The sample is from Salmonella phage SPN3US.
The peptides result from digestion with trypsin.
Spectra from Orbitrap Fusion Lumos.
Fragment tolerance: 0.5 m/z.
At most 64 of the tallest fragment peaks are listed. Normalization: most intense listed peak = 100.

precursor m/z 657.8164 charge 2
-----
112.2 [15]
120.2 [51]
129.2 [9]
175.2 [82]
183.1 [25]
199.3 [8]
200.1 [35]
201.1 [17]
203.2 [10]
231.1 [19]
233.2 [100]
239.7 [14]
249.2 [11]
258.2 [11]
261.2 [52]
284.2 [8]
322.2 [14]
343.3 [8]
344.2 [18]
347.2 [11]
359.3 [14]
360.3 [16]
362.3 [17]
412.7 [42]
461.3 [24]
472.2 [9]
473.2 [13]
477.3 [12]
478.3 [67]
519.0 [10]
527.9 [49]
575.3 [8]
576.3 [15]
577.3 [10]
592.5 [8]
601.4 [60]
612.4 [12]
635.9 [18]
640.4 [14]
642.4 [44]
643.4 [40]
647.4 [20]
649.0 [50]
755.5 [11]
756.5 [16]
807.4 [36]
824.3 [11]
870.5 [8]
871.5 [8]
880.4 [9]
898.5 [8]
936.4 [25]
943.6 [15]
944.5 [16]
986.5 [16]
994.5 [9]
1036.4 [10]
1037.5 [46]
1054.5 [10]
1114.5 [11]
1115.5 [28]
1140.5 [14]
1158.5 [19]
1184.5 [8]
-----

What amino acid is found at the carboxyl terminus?
R, that is, arginine.

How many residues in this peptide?
It has 10 residues.

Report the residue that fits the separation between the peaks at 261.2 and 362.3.
Gap: 101.1 | Match: threonine (T) | Residue mass: 101.0

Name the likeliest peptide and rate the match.
LFTEC[+57.0215]ADFRR (almost certain, 99%)

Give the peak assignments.
mz,ion
233.2,a2
175.2,y1
478.3,y3
601.4,y9^2
261.2,b2
120.2,imm(F)
649.0,parent-H2O^2
527.9,y8^2
412.7,y6^2
936.4,y7-NH3
461.3,y3-NH3
647.4,y5-NH3
344.2,b3-H2O
362.3,b3
576.3,y4-NH3
1140.5,b9
473.2,b4-H2O
477.3,y7^2
824.3,y6
1054.5,y8
1036.4,y8-H2O
1184.5,y9-NH3
575.3,y4-H2O

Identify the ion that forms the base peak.
What appears at m/z 233.2 is a2, namely the first 2 residues (LF), charge 1+, minus CO.

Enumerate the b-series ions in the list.
b2, b3 and b9.